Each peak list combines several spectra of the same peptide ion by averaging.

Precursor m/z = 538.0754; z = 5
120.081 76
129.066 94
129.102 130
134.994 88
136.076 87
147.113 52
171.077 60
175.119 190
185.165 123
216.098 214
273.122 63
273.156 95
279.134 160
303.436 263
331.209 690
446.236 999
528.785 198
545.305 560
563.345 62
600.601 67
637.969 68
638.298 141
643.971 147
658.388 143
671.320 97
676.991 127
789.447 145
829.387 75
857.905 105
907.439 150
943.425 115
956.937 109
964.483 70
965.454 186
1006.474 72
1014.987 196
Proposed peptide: TNGQDVNM[Oxidation]RGYDHRGVLVLVDGVR
How sure: 0.90
Modified residues: oxidation on M8; Molecular formula: C112H184N38O37S; Theoretical neutral mass: 2685.3405 Da; Cleavages seen: 8 of 23; Residues the ladder does not order: T1-N2, Q4-L17, G22-V23
Interpreted peaks: Y immonium at 136.076, y1 at 175.119, b2 at 216.098, b3 at 273.122, y5(2+) at 273.156, y3 at 331.209, y4 at 446.236, y5 at 545.305, b17(3+) at 643.971, y6 at 658.388, b18(3+) at 676.991, b17-NH3(2+) at 956.937, b17(2+) at 965.454, b18-NH3(2+) at 1006.474, b18(2+) at 1014.987

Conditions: Organism of origin: Escherichia coli. The method of fragmentation was HCD.